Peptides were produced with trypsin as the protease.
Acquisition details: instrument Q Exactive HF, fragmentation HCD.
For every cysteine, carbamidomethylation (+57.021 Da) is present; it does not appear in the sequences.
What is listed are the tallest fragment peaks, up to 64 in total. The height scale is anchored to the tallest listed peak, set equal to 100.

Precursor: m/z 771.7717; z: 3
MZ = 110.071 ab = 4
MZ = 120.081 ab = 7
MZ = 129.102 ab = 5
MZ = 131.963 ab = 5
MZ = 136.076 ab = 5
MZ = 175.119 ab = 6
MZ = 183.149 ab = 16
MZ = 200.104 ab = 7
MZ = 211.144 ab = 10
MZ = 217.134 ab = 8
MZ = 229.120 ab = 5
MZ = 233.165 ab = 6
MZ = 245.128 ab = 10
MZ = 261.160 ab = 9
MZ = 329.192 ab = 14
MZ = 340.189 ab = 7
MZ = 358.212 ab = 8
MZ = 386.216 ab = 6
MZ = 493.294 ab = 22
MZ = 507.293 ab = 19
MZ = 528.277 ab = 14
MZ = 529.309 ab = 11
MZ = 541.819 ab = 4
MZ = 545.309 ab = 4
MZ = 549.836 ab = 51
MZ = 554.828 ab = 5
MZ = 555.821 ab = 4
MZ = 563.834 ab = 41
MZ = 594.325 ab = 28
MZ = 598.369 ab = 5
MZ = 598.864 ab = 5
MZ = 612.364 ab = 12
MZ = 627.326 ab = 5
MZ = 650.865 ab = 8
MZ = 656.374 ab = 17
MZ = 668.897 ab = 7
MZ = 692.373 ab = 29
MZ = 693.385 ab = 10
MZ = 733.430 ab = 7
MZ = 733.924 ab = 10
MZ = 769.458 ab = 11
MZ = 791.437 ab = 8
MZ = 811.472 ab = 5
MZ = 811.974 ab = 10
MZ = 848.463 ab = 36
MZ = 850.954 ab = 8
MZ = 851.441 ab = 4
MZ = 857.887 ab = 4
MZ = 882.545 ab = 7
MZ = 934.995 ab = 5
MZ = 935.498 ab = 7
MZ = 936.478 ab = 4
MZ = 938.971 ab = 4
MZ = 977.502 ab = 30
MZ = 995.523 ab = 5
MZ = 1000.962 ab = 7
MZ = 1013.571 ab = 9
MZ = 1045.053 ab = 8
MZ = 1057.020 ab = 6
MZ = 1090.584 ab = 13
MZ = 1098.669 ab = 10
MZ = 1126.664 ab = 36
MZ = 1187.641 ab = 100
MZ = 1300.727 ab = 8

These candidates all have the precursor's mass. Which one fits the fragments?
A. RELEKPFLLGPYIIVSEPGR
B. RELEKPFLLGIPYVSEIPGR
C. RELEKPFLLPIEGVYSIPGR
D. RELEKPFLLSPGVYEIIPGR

Candidate C, RELEKPFLLPIEGVYSIPGR. Matched fragment ions of the b and y series: 12 for A, 12 for B, 22 for C and 13 for D.

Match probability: 99%
Identified fragments:
mz,ion
120.081,immonium F
136.076,immonium Y
175.119,y1
183.149,internal LP-CO
211.144,internal LP
217.134,internal PF-CO
233.165,internal FL-CO
245.128,internal PF
261.160,internal FL
329.192,y3
340.189,internal PIE
358.212,internal PFL
507.293,b8^2+
528.277,b4
529.309,y5
554.828,b9-H2O^2+
563.834,b9^2+
594.325,y11^2+
612.364,b10^2+
650.865,y12^2+
656.374,b5
668.897,b11^2+
692.373,y6
733.430,b12^2+
791.437,y7
811.472,b14^2+
811.974,b14^2+ M+1
848.463,y8
977.502,y9
1013.571,b8
1090.584,y10
1098.669,a9
1126.664,b9
1187.641,y11
1300.727,y12